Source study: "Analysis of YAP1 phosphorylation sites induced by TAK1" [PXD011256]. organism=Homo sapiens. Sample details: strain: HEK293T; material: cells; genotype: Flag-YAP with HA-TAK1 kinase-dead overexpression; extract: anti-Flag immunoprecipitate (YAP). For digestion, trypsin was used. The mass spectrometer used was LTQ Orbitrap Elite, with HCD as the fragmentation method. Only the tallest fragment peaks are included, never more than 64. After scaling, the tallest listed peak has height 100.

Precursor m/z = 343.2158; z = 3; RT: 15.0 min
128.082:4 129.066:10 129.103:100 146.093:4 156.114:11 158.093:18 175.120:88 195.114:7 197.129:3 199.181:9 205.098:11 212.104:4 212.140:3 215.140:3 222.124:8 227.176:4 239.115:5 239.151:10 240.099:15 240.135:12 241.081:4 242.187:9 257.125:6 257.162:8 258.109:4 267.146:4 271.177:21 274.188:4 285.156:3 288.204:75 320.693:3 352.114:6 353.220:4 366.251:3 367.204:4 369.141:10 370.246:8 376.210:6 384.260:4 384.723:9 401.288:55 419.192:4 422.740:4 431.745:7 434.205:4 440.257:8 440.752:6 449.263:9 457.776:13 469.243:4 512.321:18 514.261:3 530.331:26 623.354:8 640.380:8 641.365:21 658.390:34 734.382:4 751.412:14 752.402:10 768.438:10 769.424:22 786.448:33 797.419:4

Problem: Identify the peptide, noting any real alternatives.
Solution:
- LKQQELLR (secure, 99%)

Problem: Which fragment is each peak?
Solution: 175.120: y1+; 288.204: y2+; 401.288: y3+; 530.331: y4+; 658.390: y5+; 786.448: y6+; 457.776: y7++; 242.187: b2+; 370.246: b3+; 158.093: y1-NH3+; 271.177: y2-NH3+; 384.260: y3-NH3+; 512.321: y4-H2O+; 640.380: y5-H2O+; 641.365: y5-NH3+; 320.693: y5-H2O++; 768.438: y6-H2O+; 769.424: y6-NH3+; 384.723: y6-H2O++; 449.263: y7-NH3++; 353.220: b3-NH3+; 199.181: internal-LL-CO; 227.176: internal-LL; 240.099: internal-QE-H2O; 257.125: internal-QQ; 257.162: internal-KQ; 258.109: internal-QE; 514.261: internal-KQQE

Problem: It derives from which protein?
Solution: Transcriptional coactivator YAP1 (YAP1, P46937), residues 320 to 327.

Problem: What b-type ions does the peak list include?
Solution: b2 and b3.

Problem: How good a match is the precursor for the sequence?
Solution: The calculated value is m/z 343.2135, and the resulting error is +6.8 ppm.

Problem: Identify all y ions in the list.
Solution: y1, y2, y3, y4, y5, y6 and y7.